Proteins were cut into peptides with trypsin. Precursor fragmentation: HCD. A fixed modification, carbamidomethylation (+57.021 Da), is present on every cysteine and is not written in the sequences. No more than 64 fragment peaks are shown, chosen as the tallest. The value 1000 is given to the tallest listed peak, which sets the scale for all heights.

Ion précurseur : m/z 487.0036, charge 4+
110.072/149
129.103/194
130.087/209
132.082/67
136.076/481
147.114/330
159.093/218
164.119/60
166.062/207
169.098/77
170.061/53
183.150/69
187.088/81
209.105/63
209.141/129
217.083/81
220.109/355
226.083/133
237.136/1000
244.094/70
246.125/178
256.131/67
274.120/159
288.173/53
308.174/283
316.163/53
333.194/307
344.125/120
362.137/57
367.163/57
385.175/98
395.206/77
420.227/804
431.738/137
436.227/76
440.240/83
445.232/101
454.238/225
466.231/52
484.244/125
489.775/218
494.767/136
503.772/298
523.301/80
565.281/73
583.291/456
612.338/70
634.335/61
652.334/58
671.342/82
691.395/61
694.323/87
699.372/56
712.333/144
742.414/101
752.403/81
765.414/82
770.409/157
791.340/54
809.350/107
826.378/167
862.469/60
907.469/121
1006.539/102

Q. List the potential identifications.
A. VHASKPASEVINEYSWK, probability 99%

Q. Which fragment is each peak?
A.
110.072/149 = imm H
129.103/194 = y1-H2O
130.087/209 = y1-NH3
132.082/67 = unknown
136.076/481 = imm Y
147.114/330 = y1
159.093/218 = imm W
164.119/60 = unknown
166.062/207 = unknown
169.098/77 = int PA
170.061/53 = unknown
183.150/69 = unknown
187.088/81 = unknown
209.105/63 = int HA
209.141/129 = a2
217.083/81 = int SE
220.109/355 = unknown
226.083/133 = int NE-H2O
237.136/1000 = b2
244.094/70 = int NE
246.125/178 = int SW-CO
256.131/67 = int PAS
274.120/159 = int SW
288.173/53 = unknown
308.174/283 = b3
316.163/53 = unknown
333.194/307 = y2
344.125/120 = unknown
362.137/57 = unknown
367.163/57 = unknown
385.175/98 = int PASE
395.206/77 = b4
420.227/804 = y3
431.738/137 = unknown
436.227/76 = unknown
440.240/83 = unknown
445.232/101 = b9-H2O^2
454.238/225 = b9^2
466.231/52 = unknown
484.244/125 = int PASEV
489.775/218 = unknown
494.767/136 = b10-H2O^2
503.772/298 = b10^2
523.301/80 = b5
565.281/73 = y4-H2O
583.291/456 = y4
612.338/70 = unknown
634.335/61 = unknown
652.334/58 = unknown
671.342/82 = unknown
691.395/61 = b7
694.323/87 = y5-H2O
699.372/56 = unknown
712.333/144 = y5
742.414/101 = unknown
752.403/81 = unknown
765.414/82 = unknown
770.409/157 = unknown
791.340/54 = unknown
809.350/107 = y6-NH3
826.378/167 = y6
862.469/60 = unknown
907.469/121 = b9
1006.539/102 = b10